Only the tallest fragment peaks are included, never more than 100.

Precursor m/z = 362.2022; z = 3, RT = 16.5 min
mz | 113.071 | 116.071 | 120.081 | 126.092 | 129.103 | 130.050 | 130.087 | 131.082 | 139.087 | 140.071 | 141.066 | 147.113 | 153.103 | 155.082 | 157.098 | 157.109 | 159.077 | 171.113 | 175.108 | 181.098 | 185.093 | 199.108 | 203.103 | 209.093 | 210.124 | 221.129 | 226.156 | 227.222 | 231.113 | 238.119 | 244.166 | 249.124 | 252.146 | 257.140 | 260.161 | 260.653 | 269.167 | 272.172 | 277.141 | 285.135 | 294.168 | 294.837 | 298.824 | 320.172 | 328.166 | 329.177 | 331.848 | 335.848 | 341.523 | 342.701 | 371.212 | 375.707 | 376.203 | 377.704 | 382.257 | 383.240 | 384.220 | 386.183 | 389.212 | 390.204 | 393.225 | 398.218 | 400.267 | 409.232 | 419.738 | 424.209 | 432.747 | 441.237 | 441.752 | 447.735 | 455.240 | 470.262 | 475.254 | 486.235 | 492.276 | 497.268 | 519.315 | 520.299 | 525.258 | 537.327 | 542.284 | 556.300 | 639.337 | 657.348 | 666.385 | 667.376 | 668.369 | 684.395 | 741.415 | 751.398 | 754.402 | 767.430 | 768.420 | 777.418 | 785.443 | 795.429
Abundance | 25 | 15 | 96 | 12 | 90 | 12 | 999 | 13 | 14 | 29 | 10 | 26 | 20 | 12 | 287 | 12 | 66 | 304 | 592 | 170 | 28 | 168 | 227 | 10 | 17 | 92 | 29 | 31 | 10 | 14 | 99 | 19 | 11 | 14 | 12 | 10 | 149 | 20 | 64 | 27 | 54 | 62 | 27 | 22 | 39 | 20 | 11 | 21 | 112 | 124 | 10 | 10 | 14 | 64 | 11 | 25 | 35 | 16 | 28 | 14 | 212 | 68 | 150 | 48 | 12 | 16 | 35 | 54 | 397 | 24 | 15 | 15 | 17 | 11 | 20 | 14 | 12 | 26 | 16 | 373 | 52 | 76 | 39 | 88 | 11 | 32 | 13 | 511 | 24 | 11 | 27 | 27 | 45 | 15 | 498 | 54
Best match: TTPTFHRPK
Match confidence: secure, 99%
Alternative assignments: nothing close
Modified residues: none; Precursor error: +2.1 ppm; Cleavages seen: 8 of 8; From protein: Large ribosomal subunit protein uL23 (rpl23a, F1QGI3); Organism: Danio rerio; Stretches of unproven order: none
Peak labels:
| m/z | ion |
|---|---|
| 130.087 | y1-NH3 |
| 175.108 | a2 |
| 684.395 | y5 |
| 785.443 | y6 |
| 441.752 | y7++ |
| 537.327 | y4 |
| 171.113 | TP-CO internal |
| 203.103 | b2 |
| 393.225 | y6++ |
| 181.098 | TP-H2O internal |
| 199.108 | TP internal |
| 400.267 | y3 |
| 269.167 | y4++ |
| 342.701 | y5++ |
| 244.166 | y2 |
| 120.081 | imm F |
| 221.129 | TF-CO internal |
| 129.103 | y1-H2O |
| 294.837 | y7+++ |
| 294.168 | HR internal |
| 441.237 | FHR internal |
| 542.284 | TFHR internal |
| 768.420 | y6-NH3 |
| 639.337 | PTFHR internal |
| 432.747 | y7-H2O++ |
| 384.220 | y6-H2O++ |
| 226.156 | y2-H2O |
| 185.093 | b2-H2O |
| 767.430 | y6-H2O |
| 285.135 | FH internal |
| 147.113 | y1 |
| 520.299 | y4-NH3 |
| 383.240 | y3-NH3 |
| 492.276 | y8++ |
| 249.124 | TF internal |
| 386.183 | TFH internal |
| 257.140 | FH-CO internal |
| 519.315 | y4-H2O |
| 382.257 | y3-H2O |
| 260.653 | y4-NH3++ |
| 231.113 | TF-H2O internal |

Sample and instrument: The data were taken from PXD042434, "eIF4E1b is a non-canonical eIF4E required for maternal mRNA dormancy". The sample analysed here came from Danio rerio. Protease: trypsin. Fragmentation | HCD.